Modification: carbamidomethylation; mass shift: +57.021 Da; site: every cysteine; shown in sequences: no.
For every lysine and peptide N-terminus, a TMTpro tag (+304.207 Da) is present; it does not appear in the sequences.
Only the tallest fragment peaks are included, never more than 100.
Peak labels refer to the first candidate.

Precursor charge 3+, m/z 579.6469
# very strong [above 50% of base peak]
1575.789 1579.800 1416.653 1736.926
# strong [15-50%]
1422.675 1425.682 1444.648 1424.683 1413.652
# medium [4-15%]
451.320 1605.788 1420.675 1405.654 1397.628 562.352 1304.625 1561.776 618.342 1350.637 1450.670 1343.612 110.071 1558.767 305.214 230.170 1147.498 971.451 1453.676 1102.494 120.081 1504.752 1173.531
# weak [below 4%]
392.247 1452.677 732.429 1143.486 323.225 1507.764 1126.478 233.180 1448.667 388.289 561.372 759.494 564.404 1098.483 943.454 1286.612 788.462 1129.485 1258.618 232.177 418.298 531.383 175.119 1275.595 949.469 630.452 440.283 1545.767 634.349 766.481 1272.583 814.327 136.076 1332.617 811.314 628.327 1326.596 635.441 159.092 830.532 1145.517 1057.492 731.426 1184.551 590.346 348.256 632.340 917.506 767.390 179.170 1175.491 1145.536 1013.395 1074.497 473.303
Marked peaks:
- 1736.926: prec
- 451.320: y1
- 305.214: tag ion
- 971.451: b5
- 1102.494: b6
- 1173.531: b7
- 392.247: b1
- 564.404: y2
- 943.454: a5
- 1286.612: b8
- 1258.618: a8
- 634.349: b3
- 766.481: y4
- 635.441: y3
- 159.092: imm. W
- 917.506: y5
- 1145.536: a7
- 1074.497: a6
Best candidate: SQNWEMAIK with a sodium ion in place of a proton (+21.982 Da) (unlocalised) - 0.40; else anything else - 0.60

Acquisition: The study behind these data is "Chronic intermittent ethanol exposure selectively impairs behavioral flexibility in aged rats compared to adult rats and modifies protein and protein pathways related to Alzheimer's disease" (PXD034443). Species sampled: Rattus norvegicus. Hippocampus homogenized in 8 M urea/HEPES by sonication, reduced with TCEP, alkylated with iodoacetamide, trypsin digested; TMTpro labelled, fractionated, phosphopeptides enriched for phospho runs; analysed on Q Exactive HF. Sample conditions: material: hippocampus; time: aged (70 weeks old at start); tmt mix: ethanol gavage and water gavage rats; fraction: 6. Enzyme used for proteolysis: trypsin. For these measurements the instrument was Q Exactive HF.